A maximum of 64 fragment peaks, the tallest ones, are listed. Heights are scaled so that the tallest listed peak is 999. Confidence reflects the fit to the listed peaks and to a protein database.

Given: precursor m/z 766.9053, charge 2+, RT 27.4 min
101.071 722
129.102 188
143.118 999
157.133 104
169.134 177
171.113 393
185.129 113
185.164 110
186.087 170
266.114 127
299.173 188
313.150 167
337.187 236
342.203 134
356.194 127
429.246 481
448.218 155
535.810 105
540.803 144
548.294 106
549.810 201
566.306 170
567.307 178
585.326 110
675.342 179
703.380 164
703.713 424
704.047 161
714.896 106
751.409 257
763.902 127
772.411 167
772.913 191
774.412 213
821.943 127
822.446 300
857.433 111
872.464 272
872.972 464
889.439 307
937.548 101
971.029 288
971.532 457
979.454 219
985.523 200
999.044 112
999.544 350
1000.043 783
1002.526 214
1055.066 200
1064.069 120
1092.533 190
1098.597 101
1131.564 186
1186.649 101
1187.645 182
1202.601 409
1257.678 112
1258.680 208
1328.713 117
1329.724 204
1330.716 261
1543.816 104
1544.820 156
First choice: LVEVLAETEDKMR - 70%; else something unlisted - 30%
Precursor neutral mass: 1531.796 Da
Peak labels: 185.164 is a2, 342.203 is b3, 979.454 is y8, 1092.533 is y9
Likely co-fragmented peptide: LAVMRDGNKIAELDVNAVESR [z=3] - 185.129 is b2, 675.342 is y6, 774.412 is y7, 857.433 is b8, 889.439 is y8, 985.523 is b9, 1002.526 is y9, 1131.564 is y10, 1202.601 is y11

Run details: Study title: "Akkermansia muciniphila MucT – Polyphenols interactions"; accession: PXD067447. Source organism: Akkermansia muciniphila ATCC BAA-835. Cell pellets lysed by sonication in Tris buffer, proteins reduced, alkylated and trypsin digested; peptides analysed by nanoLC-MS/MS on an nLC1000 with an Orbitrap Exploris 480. Experimental condition: strain: MucT (ATCC BAA-835); material: cells; medium: basal medium; treatment: vehicle control; time: 21 h. Protease: trypsin. Peptides were fragmented with HCD and the spectra were recorded on Orbitrap Exploris 480.